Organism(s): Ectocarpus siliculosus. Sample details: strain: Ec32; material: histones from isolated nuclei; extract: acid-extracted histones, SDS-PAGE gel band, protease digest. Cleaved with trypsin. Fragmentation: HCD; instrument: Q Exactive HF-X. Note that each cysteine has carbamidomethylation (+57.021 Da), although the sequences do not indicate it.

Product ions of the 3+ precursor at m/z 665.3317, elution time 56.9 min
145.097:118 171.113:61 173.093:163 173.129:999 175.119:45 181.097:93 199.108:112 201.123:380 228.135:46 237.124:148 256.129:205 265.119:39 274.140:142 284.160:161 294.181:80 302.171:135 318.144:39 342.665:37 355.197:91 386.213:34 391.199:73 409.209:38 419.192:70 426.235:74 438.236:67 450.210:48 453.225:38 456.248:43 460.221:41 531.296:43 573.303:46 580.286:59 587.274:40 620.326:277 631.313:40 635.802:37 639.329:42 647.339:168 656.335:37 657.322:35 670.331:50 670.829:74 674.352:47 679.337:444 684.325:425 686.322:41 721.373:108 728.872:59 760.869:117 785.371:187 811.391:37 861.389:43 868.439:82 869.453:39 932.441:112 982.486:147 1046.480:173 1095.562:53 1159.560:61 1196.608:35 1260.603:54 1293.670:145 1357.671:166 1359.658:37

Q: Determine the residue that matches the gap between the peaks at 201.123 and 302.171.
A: Gap 101.048: threonine (T), residue mass 101.048.

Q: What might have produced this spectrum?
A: SITATYPTLNFTPHQM(ox)R
Confidence: near certain

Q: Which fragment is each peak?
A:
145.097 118 int. TA-CO
171.113 61 int. PT-CO
173.093 163 int. TA
173.129 999 a2
175.119 45 y1
181.097 93 int. PT-H2O
199.108 112 int. PT
201.123 380 b2
228.135 46 int. LN
237.124 148 int. TY-CO
256.129 205 int. TAT-H2O
265.119 39 int. TY
274.140 142 int. TAT
284.160 161 b3-H2O
294.181 80 none
302.171 135 b3
318.144 39 none
342.665 37 y5++
355.197 91 b4-H2O
386.213 34 y3-CH4SO
391.199 73 none
409.209 38 none
419.192 70 none
426.235 74 int. PTLN
438.236 67 none
450.210 48 y3
453.225 38 none
456.248 43 b5-H2O
460.221 41 int. NFTP
531.296 43 none
573.303 46 int. PTLNF
580.286 59 y9++
587.274 40 y4
620.326 277 y5-CH4SO
631.313 40 none
635.802 37 none
639.329 42 none
647.339 168 y11-CH4SO++
656.335 37 none
657.322 35 none
670.331 50 y11-H2O++
670.829 74 y11-NH3++
674.352 47 int. PTLNFT
679.337 444 y11++
684.325 425 y5
686.322 41 none
721.373 108 y6-CH4SO
728.872 59 y12-CH4SO++
760.869 117 y12++
785.371 187 y6
811.391 37 y13++
861.389 43 none
868.439 82 y7-CH4SO
869.453 39 none
932.441 112 y7
982.486 147 y8-CH4SO
1046.480 173 y8
1095.562 53 y9-CH4SO
1159.560 61 y9
1196.608 35 none
1260.603 54 y10
1293.670 145 y11-CH4SO
1357.671 166 y11
1359.658 37 none